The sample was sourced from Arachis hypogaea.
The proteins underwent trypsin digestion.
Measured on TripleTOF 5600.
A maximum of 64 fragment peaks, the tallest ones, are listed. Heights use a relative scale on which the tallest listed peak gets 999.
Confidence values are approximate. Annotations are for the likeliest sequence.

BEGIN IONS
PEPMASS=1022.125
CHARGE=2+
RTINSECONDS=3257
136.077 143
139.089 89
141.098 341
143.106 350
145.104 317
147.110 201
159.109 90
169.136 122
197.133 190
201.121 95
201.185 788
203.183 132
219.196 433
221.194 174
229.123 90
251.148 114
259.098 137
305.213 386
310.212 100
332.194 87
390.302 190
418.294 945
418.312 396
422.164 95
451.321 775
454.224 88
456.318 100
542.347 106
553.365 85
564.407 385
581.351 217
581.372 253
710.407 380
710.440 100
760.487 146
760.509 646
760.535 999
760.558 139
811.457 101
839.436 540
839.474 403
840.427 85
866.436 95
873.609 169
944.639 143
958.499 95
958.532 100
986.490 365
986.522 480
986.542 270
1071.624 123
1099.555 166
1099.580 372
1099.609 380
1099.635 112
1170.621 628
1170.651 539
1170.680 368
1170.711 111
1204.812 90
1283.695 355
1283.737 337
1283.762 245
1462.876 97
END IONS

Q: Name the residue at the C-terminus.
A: Lysine (K).

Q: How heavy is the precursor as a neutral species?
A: Applying (m/z − 1.00728) × 2 yields 2042.235 Da.

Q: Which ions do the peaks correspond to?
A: 451.321 y1 +K(itraq8); 564.407 y2 +I; 760.535 y4 +PV; 873.609 y5 +I; 944.639 y6 +A; 1204.812 y8 +FL; 1462.876 y10 +EE; 418.294 b1 +(itraq8)-I; 581.351 b2 +Y; 710.407 b3 +E; 839.436 b4 +E; 986.522 b5 +F; 1099.609 b6 +L; 1170.621 b7 +A; 1283.737 b8 +I; 390.302 a1; 553.365 a2; 811.457 a4; 310.212 int. IPV; 136.077 imm(Y); 305.213 tag ion

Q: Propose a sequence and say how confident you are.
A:
1. (itraq8)-IYEEFLAIPVIK(itraq8) - high, 99%

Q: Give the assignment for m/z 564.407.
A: The identity of the m/z 564.407 peak is y2: the last 2 residues (IK), charge 1+.

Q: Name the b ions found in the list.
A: b1, b2, b3, b4, b5, b6, b7 and b8.

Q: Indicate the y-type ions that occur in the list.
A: y1, y2, y4, y5, y6, y8 and y10.